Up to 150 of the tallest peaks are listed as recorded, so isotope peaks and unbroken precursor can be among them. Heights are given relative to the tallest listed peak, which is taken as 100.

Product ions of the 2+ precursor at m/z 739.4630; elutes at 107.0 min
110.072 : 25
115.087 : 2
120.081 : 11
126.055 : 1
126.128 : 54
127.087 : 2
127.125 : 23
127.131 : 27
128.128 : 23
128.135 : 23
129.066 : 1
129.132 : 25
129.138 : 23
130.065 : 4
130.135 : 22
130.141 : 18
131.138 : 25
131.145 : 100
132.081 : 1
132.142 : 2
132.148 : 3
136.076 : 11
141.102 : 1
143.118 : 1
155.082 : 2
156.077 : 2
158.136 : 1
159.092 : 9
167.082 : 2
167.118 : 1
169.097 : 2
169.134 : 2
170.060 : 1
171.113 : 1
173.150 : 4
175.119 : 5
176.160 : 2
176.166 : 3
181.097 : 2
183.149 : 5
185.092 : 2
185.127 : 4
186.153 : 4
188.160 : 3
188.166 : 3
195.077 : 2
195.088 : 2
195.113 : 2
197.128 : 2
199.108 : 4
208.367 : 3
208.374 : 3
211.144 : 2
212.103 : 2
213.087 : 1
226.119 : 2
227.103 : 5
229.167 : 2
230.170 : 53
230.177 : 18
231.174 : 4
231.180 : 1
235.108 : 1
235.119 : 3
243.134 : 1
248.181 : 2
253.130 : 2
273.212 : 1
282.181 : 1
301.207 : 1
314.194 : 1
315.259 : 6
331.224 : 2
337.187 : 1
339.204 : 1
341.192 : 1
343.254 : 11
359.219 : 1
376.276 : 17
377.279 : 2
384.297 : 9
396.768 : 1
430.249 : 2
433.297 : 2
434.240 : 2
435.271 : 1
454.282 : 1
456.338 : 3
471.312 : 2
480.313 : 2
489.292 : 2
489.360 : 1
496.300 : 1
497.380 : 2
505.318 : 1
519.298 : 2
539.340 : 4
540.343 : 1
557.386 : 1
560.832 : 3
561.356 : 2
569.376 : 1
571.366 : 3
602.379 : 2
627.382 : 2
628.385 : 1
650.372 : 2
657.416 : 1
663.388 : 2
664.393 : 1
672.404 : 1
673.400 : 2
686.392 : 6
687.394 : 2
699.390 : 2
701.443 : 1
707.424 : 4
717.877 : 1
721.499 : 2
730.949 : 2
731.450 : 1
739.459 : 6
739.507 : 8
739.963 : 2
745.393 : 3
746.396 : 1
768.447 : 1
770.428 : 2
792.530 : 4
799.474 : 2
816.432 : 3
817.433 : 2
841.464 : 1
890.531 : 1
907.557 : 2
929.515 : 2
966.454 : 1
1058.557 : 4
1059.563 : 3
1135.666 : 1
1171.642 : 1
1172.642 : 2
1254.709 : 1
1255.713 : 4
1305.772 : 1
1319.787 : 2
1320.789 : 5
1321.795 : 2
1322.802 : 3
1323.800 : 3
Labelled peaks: 376.28 y1 +K[TMT6plex], 792.53 y4 +LFR, 396.77 y4²⁺, 907.56 y5 +D, 454.28 y5²⁺, 1135.67 y7 +LD, 343.25 b1 +[TMT6plex]-L, 456.34 b2 +L, 571.37 b3 +D, 686.39 b4 +D, 799.47 b5 +L, 890.53 y5-NH3, 315.26 a1, 730.95 precursor-NH3²⁺, 739.46 precursor²⁺, 120.08 immonium F, 230.17 intact tag, 126.13 reporter ion, 127.13 reporter ion, 127.13 reporter ion, 128.13 reporter ion, 128.14 reporter ion, 129.13 reporter ion, 129.14 reporter ion, 130.14 reporter ion, 130.14 reporter ion, 131.14 reporter ion, 131.15 reporter ion, 132.14 reporter ion+i, 132.15 reporter ion+i, 231.17 intact tag+i, 377.28 y1+i, 687.39 b4+i, 731.45 precursor-NH3²⁺+i, 739.96 precursor²⁺+i
Leading candidate: [TMT6plex]-LLDDLFRK[TMT6plex]
Chance of being right: 0.95
Other contenders: none found
Modifications: a TMT 6/10/11-plex tag on the N-terminus and a TMT 6/10/11-plex tag on K8 | Elemental formula: C63[13C]8H118N14[15N]2O17 | Calculated monoisotopic mass: 1476.9070 Da | Mass error: +3.0 ppm | Intensity explained: 63% | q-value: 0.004 | Species: Homo sapiens | Neutral mass: 1476.911 Da | Residues whose order the peaks leave open: F6-R7

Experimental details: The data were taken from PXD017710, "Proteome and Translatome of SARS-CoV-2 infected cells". Biological source: Homo sapiens. Experimental condition: run type: fraction series; material: cells; fraction: 7. Digestion: trypsin. Note that the data were acquired on Q Exactive HF with HCD fragmentation.